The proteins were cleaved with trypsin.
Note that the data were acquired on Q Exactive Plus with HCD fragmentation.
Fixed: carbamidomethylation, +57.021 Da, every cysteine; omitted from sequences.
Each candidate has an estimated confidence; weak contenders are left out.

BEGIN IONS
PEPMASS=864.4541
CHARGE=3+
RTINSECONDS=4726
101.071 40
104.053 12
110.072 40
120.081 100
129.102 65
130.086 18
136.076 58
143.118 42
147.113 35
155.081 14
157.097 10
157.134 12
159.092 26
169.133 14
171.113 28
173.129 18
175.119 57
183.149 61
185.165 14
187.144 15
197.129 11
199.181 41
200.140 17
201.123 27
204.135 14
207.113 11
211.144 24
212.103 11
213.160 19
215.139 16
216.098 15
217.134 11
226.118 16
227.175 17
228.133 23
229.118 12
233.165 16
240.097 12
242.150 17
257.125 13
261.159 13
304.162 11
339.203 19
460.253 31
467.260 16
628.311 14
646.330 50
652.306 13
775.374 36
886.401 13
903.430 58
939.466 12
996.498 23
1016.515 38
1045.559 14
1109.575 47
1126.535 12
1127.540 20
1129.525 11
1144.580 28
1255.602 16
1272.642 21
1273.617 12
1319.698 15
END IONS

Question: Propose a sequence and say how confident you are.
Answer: GIVQNLHSM[Oxidation]LPIQQLQEWGVER (confidence 0.99)

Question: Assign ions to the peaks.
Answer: 101.07 (imm. Q), 104.05 (imm. M), 110.07 (imm. H), 129.10 (int GV-28), 143.12 (a2), 157.10 (int GV), 159.09 (imm. W), 171.11 (b2), 175.12 (y1), 183.15 (int LP-28), 185.17 (int IV-28), 200.14 (int VQ-28), 201.12 (int VE-28), 211.14 (int LP), 213.16 (int IV), 228.13 (int VQ), 229.12 (int VE), 242.15 (int IQ), 257.13 (int QQ), 304.16 (y2), 339.20 (int PIQ), 460.25 (y4), 467.26 (int PIQQ), 628.31 (y5-18), 646.33 (y5), 775.37 (y6), 886.40 (y7-17), 903.43 (y7), 996.50 (b9), 1016.52 (y8), 1109.58 (b10), 1127.54 (y9-17), 1144.58 (y9), 1255.60 (y10-17), 1272.64 (y10), 1319.70 (b12)

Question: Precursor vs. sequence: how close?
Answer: Against the calculated m/z of 864.4515, the error is +3.0 ppm.